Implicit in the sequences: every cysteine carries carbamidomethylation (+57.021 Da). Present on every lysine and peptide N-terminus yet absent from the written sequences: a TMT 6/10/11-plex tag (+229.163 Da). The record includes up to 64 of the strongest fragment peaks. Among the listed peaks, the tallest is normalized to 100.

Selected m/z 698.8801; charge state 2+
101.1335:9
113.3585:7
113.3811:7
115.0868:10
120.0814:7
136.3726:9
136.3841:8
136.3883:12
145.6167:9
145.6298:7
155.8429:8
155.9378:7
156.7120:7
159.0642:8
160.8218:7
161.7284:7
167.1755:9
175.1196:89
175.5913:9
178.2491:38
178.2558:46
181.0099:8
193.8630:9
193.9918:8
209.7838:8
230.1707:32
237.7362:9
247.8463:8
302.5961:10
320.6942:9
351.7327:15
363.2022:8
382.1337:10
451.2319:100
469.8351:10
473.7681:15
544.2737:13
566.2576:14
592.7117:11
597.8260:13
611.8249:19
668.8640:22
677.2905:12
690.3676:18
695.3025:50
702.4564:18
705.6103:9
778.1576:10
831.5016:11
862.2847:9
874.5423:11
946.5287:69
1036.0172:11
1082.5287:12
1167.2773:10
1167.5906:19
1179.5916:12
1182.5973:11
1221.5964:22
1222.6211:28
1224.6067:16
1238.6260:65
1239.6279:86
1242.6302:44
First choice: KDEDFER 80%
Precursor neutral mass: 1395.746 Da
Fragment matches: 120.0814 -> imm. F, 175.1196 -> y1, 230.1707 -> whole tag, 451.2319 -> y3, 473.7681 -> b4++, 566.2576 -> y4, 611.8249 -> b6++, 677.2905 -> y5-H2O, 690.3676 -> precursor-NH3++, 695.3025 -> y5, 702.4564 -> b2, 831.5016 -> b3, 946.5287 -> b4

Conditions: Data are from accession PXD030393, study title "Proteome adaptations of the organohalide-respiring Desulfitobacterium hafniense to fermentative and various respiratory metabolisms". Species sampled: Desulfitobacterium hafniense DCB-2. Sample details: strain: DCB-2; material: cells; extract: OFF-Gel peptide fraction; fraction: 02. Digestion was done with trypsin. Tandem mass spectra were obtained on Orbitrap Fusion Lumos by means of HCD fragmentation.